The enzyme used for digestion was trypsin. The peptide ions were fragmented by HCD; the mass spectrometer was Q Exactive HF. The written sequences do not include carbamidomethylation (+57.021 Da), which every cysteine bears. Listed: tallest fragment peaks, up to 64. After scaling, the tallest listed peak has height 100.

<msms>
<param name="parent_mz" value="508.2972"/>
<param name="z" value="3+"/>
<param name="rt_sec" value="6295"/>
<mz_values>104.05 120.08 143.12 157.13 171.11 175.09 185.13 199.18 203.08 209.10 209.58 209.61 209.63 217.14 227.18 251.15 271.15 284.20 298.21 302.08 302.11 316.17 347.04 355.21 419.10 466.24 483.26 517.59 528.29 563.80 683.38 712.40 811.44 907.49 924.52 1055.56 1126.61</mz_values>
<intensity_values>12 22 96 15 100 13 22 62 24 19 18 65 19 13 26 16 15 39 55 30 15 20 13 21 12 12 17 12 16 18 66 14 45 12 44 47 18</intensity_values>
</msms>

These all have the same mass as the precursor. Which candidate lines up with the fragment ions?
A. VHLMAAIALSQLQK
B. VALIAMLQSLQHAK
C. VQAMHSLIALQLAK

Final answer: B, VALIAMLQSLQHAK.

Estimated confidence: 99%
Peak labels:
- 104.05: imm. M
- 143.12: a(2)
- 157.13: internal AL-CO
- 171.11: b(2)
- 175.09: internal AM-CO
- 185.13: internal AL
- 199.18: internal LI-CO
- 203.08: internal AM
- 209.10: internal HA
- 227.18: internal LI
- 284.20: b(3)
- 298.21: internal ALI
- 316.17: internal IAM
- 355.21: y(3)
- 466.24: y(4)-NH3
- 483.26: y(4)
- 528.29: y(9)²⁺
- 563.80: y(10)²⁺
- 683.38: y(6)
- 712.40: y(13)²⁺
- 811.44: y(7)
- 907.49: y(8)-NH3
- 924.52: y(8)
- 1055.56: y(9)
- 1126.61: y(10)